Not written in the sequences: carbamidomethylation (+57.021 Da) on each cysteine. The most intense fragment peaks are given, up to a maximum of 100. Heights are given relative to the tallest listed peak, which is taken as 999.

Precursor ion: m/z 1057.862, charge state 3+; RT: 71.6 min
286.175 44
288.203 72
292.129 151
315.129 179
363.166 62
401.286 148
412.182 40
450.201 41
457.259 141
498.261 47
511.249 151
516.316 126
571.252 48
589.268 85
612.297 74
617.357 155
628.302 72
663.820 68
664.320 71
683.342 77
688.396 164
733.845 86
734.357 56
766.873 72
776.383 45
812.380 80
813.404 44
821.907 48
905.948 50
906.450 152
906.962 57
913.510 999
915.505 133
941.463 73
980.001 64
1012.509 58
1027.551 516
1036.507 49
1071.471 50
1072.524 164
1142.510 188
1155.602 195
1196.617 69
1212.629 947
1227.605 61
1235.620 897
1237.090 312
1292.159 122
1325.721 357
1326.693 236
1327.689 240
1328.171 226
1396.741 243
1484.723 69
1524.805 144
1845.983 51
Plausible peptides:
1) GGAEPVTAEGAMALASAYQAIGQNPQATDLIR (99%)
PTMs: none; Elemental formula: C135H219N39O47S; Calculated mass: 3170.5666 Da; Share of listed intensity explained: 58%; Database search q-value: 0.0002; Protein match: Soluble lytic murein transglycosylase SdpA (sdpA, A0A0H3C7P1); Order taken from the database: G1-E4, G10-M12, L14-A17, P25-Q26, I31-R32
Peak identities: 288.203: y2 | 292.129: internal-YQ | 315.129: b4 | 363.166: internal-AYQ | 401.286: y3 | 412.182: b5 | 457.259: y8++ | 511.249: b6 | 516.316: y4 | 612.297: b7 | 617.357: y5 | 683.342: b8 | 688.396: y6 | 812.380: b9 | 913.510: y8 | 1027.551: y9 | 1071.471: b12 | 1142.510: b13 | 1155.602: y10 | 1212.629: y11 | 1325.721: y12 | 1396.741: y13 | 1484.723: b17 | 1524.805: y14

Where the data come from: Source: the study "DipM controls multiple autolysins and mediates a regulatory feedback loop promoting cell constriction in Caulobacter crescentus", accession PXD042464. Material from Caulobacter vibrioides was analysed. The sample: strain: NA1000 derivative; material: cells; extract: anti-FLAG co-immunoprecipitation after formaldehyde crosslinking. Digest: trypsin. Setup: Q Exactive Plus, HCD.